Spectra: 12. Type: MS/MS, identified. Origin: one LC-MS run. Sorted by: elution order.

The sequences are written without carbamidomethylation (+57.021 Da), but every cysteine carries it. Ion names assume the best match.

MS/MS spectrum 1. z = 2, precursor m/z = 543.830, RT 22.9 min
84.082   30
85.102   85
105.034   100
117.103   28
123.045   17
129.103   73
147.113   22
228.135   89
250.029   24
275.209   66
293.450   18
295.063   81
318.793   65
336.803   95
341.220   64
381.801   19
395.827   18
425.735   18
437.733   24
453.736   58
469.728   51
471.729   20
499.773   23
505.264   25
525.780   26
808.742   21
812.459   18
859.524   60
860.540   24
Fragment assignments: 147.113 (y1); 275.209 (y2); 859.524 (y8); 228.135 (b2); 341.220 (b3); 812.459 (b8); 129.103 (y1-H2O); 84.082 (imm K-NH3)
Match: QVIESLAAKK (confidence 90%)
Modifications: none
Bond coverage: 4 of 9

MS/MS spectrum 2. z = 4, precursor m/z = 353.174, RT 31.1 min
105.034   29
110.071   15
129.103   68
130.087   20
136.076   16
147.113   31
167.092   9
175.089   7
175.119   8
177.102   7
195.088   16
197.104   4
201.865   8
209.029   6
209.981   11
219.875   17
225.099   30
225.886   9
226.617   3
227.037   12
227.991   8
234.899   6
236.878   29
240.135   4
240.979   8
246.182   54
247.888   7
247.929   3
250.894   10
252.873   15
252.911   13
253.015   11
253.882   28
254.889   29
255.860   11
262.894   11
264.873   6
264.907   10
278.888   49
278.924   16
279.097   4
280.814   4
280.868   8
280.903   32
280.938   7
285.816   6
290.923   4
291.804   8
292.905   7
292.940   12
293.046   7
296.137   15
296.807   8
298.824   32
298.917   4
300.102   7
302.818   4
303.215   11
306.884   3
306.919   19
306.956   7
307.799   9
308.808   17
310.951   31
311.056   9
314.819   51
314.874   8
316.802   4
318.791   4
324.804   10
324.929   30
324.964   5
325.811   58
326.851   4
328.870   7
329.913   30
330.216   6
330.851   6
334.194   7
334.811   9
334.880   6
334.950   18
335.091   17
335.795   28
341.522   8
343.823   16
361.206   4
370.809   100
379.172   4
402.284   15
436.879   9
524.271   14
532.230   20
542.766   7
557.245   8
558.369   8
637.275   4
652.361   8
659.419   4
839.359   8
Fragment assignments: 147.113 (y1); 246.182 (y2); 361.206 (y3); 524.271 (y4); 652.361 (y5); 542.766 (y9^2); 436.879 (y11^3); 296.137 (b8^3); 129.103 (y1-H2O); 130.087 (y1-NH3); 379.172 (b4-H2O); 110.071 (imm H); 136.076 (imm Y)
Match: TSHAMTEKYDVK (confidence 90%)
Modifications: none
Bond coverage: 7 of 11

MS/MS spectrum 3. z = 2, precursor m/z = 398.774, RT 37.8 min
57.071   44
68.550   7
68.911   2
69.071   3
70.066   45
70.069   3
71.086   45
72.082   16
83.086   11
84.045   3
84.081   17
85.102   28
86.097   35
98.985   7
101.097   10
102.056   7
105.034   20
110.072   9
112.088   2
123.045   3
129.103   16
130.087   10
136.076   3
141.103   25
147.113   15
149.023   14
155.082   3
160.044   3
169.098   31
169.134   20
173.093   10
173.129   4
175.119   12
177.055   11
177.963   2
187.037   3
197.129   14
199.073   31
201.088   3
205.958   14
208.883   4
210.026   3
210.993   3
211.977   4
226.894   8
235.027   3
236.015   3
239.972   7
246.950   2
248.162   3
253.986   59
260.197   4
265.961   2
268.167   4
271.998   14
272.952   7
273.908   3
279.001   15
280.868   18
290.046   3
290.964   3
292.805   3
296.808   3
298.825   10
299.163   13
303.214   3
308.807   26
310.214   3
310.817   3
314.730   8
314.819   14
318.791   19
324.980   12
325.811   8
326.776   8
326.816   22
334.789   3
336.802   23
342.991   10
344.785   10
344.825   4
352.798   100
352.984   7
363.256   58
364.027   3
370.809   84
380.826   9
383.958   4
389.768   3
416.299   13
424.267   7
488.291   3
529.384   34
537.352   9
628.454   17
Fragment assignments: 175.119 (y1); 303.214 (y2); 416.299 (y3); 529.384 (y4); 628.454 (y5); 314.730 (y5^2); 363.256 (y6^2); 169.098 (b2); 268.167 (b3); 141.103 (a2); 389.768 (p-H2O^2); 310.214 (int PVL); 70.066 (imm P); 72.082 (imm V); 84.081 (imm K-NH3); 86.097 (imm L/I); 112.088 (imm R-NH3)
Match: APVLLKR (confidence 98%)
Modifications: none
Bond coverage: 6 of 6

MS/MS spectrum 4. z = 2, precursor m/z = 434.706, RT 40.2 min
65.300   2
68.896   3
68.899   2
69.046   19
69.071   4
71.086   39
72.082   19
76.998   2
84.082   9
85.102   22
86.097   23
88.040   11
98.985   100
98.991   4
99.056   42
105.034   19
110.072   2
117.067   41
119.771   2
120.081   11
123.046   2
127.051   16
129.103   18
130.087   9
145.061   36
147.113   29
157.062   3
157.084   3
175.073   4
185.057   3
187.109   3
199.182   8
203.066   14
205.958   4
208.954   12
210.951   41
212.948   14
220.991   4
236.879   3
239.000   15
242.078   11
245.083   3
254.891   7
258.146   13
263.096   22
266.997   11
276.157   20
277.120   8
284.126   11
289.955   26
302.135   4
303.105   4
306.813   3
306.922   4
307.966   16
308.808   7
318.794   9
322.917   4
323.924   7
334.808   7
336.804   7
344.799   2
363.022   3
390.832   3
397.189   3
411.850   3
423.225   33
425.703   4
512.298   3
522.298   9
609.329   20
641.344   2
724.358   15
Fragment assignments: 147.113 (y1); 276.157 (y2); 423.225 (y3); 522.298 (y4); 609.329 (y5); 724.358 (y6); 145.061 (b2); 129.103 (y1-H2O); 130.087 (y1-NH3); 258.146 (y2-H2O); 397.189 (y7-H2O^2); 127.051 (b2-H2O); 242.078 (b3-H2O); 117.067 (a2); 425.703 (p-H2O^2); 284.126 (int DSV-H2O); 302.135 (int DSV); 72.082 (imm V); 84.082 (imm K-NH3); 88.040 (imm D); 120.081 (imm F)
Match: GSDSVFEK (confidence 99%)
Modifications: none
Bond coverage: 6 of 7

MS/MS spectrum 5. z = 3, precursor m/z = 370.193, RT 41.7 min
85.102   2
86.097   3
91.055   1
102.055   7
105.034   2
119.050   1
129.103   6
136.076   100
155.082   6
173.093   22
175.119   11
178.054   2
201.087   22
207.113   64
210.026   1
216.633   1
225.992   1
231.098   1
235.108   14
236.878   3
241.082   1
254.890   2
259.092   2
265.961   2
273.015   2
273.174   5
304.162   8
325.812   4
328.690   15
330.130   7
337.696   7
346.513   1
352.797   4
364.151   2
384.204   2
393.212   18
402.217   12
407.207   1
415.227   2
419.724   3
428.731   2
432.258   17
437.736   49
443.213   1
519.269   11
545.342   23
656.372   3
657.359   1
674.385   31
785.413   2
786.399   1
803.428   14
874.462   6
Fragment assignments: 175.119 (y1); 304.162 (y2); 432.258 (y3); 216.633 (y3^2); 545.342 (y4); 273.174 (y4^2); 674.385 (y5); 337.696 (y5^2); 803.428 (y6); 402.217 (y6^2); 874.462 (y7); 437.736 (y7^2); 519.269 (y8^2); 346.513 (y8^3); 235.108 (b2); 415.227 (y3-NH3); 656.372 (y5-H2O); 657.359 (y5-NH3); 328.690 (y5-H2O^2); 785.413 (y6-H2O); 786.399 (y6-NH3); 393.212 (y6-H2O^2); 428.731 (y7-H2O^2); 207.113 (a2); 173.093 (int AE-CO); 201.087 (int AE); 231.098 (int EE-CO); 241.082 (int EE-H2O); 259.092 (int EE); 330.130 (int AEE); 364.151 (int YAE); 443.213 (int AEEL); 86.097 (imm L/I); 102.055 (imm E); 136.076 (imm Y)
Match: AYAEELKER (confidence 99%)
Modifications: none
Bond coverage: 8 of 8

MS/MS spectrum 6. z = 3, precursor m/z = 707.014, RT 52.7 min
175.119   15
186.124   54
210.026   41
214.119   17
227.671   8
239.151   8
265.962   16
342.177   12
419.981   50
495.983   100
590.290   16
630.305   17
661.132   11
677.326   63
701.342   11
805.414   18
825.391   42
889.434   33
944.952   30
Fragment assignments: 175.119 (y1); 590.290 (y5); 677.326 (y6); 805.414 (y7); 825.391 (y15^2); 889.434 (y16^2); 214.119 (b2); 342.177 (b3); 944.952 (y17-NH3^2); 186.124 (a2); 701.342 (p-NH3^3)
Match: NVQKGEATEEEVKSATQDR (confidence 90%)
Modifications: none
Bond coverage: 7 of 18

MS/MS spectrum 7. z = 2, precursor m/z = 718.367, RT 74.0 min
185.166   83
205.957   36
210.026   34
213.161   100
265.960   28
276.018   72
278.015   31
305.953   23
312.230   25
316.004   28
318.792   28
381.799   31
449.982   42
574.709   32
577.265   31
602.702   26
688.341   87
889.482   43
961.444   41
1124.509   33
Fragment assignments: 688.341 (y6); 961.444 (y9); 1124.509 (y10); 213.161 (b2); 312.230 (b3); 185.166 (a2)
Match: VIVYDGTPAVNCK (confidence 90%)
Modifications: only the fixed ones
Bond coverage: 4 of 12

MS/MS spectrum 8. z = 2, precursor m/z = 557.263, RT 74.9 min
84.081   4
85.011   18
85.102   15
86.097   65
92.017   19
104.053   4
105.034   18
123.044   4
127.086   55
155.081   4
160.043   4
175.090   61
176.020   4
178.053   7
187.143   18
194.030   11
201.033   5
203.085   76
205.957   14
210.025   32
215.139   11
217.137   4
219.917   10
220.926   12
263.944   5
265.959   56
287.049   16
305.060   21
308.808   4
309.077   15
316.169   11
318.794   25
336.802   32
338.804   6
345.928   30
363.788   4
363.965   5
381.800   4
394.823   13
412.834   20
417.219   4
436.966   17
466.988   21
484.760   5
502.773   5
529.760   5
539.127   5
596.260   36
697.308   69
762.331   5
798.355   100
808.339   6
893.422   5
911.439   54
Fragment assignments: 596.260 (y5); 697.308 (y6); 798.355 (y7); 911.439 (y8); 203.085 (b2); 316.169 (b3); 417.219 (b4); 893.422 (y8-H2O); 175.090 (a2); 187.143 (int LT-CO); 215.139 (int LT); 86.097 (imm L/I); 104.053 (imm M)
Match: AMLTTGCGFR (confidence 90%)
Modifications: only the fixed ones
Bond coverage: 4 of 9

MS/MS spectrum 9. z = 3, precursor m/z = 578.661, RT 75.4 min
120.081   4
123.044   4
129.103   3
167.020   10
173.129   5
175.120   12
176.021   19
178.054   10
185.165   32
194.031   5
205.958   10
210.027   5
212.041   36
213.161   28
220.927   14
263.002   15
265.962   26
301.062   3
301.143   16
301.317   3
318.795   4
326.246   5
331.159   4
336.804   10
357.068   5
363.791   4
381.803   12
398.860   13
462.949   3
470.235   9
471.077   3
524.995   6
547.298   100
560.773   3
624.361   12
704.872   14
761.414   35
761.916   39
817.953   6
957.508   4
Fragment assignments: 175.120 (y1); 624.361 (y5); 547.298 (y9^2); 704.872 (y12^2); 761.414 (y13^2); 817.953 (y14^2); 213.161 (b2); 326.246 (b3); 185.165 (a2); 470.235 (int TDPR); 761.916 (y13^2 iso1)
Match: VLLVTDPRTDHQALR (confidence 90%)
Modifications: none
Bond coverage: 6 of 14

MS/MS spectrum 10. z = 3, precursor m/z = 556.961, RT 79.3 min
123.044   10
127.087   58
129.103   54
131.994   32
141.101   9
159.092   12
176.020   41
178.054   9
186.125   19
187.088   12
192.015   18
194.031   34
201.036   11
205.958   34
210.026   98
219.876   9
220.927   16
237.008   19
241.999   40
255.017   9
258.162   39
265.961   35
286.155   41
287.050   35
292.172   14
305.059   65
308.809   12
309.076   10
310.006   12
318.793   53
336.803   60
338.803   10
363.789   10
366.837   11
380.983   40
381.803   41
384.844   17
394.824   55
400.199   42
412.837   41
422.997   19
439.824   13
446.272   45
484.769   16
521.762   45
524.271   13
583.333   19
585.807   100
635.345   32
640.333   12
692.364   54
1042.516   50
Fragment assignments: 446.272 (y4); 583.333 (y5); 292.172 (y5^2); 1042.516 (y9); 521.762 (y9^2); 585.807 (y10^2); 635.345 (y11^2); 692.364 (y12^2); 286.155 (b2); 400.199 (b3); 258.162 (a2); 159.092 (imm W)
Match: VWNVKGECLHTLGR (confidence 90%)
Modifications: only the fixed ones
Bond coverage: 6 of 13

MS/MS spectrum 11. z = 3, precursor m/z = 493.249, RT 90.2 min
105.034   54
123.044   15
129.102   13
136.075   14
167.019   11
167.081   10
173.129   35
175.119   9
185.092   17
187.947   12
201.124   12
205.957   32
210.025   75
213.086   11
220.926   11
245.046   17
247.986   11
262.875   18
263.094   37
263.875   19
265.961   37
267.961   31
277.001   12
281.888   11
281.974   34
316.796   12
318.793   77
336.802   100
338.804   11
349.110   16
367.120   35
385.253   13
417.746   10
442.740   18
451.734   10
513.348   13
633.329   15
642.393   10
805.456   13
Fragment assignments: 175.119 (y1); 385.253 (y3); 513.348 (y4); 642.393 (y5); 805.456 (y6); 633.329 (y10^2); 213.086 (b2); 185.092 (a2); 136.075 (imm Y)
Match: DPSLEMYEKPLR (confidence 90%)
Modifications: none
Bond coverage: 6 of 11

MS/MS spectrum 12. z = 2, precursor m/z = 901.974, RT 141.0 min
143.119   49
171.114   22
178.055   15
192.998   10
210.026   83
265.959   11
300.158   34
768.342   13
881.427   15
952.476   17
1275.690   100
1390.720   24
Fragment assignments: 768.342 (y6); 881.427 (y7); 952.476 (y8); 1275.690 (y11); 1390.720 (y12); 171.114 (b2); 300.158 (b3); 143.119 (a2)
Match: GLEIDPLLALSEEEFK (confidence 90%)
Modifications: none
Bond coverage: 7 of 15

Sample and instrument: The study covers Leishmania tarentolae and Trypanosoma cruzi strain CL Brener. The study determines the cryo-EM structure of the 43S pre-initiation complex from Trypanosoma cruzi and compares features with mammals. Mass spectrometry identified the protein composition of purified initiation complexes, including a kinetoplastid-specific DDX60-like helicase. Digest: trypsin. Tandem mass spectra were obtained on Q Exactive.